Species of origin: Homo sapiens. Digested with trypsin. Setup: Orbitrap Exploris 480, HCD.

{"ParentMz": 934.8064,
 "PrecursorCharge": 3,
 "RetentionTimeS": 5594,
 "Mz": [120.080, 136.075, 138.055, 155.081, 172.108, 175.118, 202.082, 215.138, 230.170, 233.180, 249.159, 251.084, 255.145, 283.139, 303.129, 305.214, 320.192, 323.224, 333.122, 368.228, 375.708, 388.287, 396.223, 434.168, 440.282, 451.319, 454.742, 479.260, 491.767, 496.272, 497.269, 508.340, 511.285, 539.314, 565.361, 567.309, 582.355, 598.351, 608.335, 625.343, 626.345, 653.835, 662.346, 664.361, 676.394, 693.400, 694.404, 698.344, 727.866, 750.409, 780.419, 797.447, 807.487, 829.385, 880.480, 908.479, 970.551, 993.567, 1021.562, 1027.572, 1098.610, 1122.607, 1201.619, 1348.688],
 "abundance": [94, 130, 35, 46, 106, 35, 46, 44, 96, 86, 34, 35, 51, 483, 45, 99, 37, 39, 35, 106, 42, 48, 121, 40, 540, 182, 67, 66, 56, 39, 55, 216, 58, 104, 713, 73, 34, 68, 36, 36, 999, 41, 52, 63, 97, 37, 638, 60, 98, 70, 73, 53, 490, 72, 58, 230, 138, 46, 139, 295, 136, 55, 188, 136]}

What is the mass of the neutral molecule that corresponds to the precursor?
Computed: 2801.397 Da. Method: (m/z − 1.00728) × 3.

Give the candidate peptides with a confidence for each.
[TMTpro]-SAYPGQITSNMFCAGYLEGGK[TMTpro] (confident, 99%)

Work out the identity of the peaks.
y1 +K[TMTpro] 451.319
y2 +G 508.340
y3 +G 565.361
y4 +E 694.404
y5 +L 807.487
y6 +Y 970.551
y7 +G 1027.572
y8 +A 1098.610
y9 +C 1201.619
y10 +F 1348.688
b3 +[TMTpro]-SAY 626.345
b5 +PG 780.419
b6 +Q 908.479
b7 +I 1021.562
b8 +T 1122.607
y4-H2O 676.394
b3-H2O 608.335
a3 598.351
a6 880.480
a7 993.567
internal PG 155.081
internal SN 202.082
internal IT 215.138
internal FC 251.084
internal PGQ 283.139
internal TSN 303.129
internal SNM 333.122
internal PGQI 396.223
internal TSNM 434.168
internal PGQIT 497.269
imm F 120.080
imm Y 136.075
whole tag 305.214

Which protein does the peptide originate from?
Serine protease 1 (PRSS1, P00760, Bos taurus), residues 173 to 193.